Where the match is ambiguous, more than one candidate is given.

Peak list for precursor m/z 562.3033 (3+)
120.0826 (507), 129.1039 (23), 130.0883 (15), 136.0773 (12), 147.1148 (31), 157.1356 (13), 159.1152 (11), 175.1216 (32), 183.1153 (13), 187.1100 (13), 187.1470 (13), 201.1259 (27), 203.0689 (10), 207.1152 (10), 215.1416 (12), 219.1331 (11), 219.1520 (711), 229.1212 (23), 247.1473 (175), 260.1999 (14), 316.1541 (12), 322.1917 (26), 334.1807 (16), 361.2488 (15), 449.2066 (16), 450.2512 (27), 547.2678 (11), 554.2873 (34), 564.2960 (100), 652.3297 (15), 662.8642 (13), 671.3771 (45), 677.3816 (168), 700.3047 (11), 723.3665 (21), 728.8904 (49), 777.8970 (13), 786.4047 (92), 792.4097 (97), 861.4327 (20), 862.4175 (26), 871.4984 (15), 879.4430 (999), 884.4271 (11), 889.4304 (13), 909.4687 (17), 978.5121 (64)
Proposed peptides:
- IDDQRWPNGLETIK (90%)
Mods: none
Calculated mass: 1683.8580 Da
Mass error: +17.8 ppm
Explained intensity: 11%
Bond coverage: 7 of 13
Observed mass: 1683.888 Da
Stretches of unproven order: Q4-W6, P7-E11
Peak assignments: 147.11 (y_1); 260.20 (y_2); 361.25 (y_3); 871.50 (y_8); 671.38 (y_11^2); 728.89 (y_12^2); 786.40 (y_13^2); 229.12 (b_2); 129.10 (y_1-H2O); 130.09 (y_1-NH3); 322.19 (y_6-NH3^2); 662.86 (y_11-NH3^2); 777.90 (y_13-NH3^2); 201.13 (a_2); 316.15 (a_3)
Another precursor seems to contribute: FVSDLNQFR (2+), giving 175.12 (y_1); 247.15 (b_2); 334.18 (b_3); 449.21 (b_4); 450.25 (y_3); 564.30 (y_4); 677.38 (y_5); 792.41 (y_6); 879.44 (y_7); 978.51 (y_8)

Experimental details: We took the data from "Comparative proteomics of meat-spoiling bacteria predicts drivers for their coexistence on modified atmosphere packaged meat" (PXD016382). Conditions of this sample: material: bacterial cells; medium: meat simulation medium; time: exponential growth phase. Digest: trypsin. The instrument was Q Exactive HF-X, and the fragmentation method was HCD.